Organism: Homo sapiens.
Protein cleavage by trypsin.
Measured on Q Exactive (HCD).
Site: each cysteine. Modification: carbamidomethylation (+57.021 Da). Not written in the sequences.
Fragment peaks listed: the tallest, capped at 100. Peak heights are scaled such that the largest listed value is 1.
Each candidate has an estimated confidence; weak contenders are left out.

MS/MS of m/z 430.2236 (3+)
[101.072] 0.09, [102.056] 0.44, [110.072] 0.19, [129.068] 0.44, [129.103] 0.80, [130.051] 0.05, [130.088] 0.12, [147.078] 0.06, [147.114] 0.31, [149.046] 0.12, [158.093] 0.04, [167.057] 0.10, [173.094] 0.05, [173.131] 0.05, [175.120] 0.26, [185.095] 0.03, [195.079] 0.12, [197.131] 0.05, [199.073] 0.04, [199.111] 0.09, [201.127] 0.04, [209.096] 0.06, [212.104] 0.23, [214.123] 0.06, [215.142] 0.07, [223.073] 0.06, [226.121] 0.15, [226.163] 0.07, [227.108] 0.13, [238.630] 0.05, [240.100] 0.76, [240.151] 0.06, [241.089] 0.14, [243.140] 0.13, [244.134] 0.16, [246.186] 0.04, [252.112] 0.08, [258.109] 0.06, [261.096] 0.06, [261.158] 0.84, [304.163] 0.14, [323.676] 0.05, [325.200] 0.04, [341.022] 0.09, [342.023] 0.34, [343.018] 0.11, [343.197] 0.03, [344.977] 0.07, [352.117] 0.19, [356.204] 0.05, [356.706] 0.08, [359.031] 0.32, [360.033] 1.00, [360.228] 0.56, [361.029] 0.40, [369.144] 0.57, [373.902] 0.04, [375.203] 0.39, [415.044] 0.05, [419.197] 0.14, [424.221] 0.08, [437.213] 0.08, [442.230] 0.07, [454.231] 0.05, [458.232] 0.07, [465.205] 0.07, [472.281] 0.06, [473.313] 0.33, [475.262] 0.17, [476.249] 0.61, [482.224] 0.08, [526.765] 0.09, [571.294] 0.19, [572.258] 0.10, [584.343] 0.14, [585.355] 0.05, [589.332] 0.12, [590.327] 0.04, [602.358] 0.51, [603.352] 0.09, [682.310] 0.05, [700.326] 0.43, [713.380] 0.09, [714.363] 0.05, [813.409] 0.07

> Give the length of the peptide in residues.
A total of 11 residues.

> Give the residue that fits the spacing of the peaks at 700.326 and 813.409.
The two peaks differ by 113.083; this matches leucine or isoleucine (L/I), residue mass 113.084.

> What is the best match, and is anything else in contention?
KPESEELTAER (99%)

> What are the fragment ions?
y4 476.249 | imm. E 102.056 | b6 700.326 | y3 375.203 | y1 175.120 | y2 304.163 | y5 589.332 | y10-NH3++ 572.258 | parent-H2O+++ 424.221 | b7 813.409 | b4 442.230 | y4-H2O 458.232 | b6-H2O 682.310 | y4++ 238.630 | y1-NH3 158.093

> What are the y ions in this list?
y1, y2, y3, y4 and y5.

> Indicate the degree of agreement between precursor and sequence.
The calculated value is m/z 430.2175, and the resulting error is +14.2 ppm.

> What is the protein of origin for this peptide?
Protein disulfide-isomerase (P4HB, P07237), residues 328 to 338.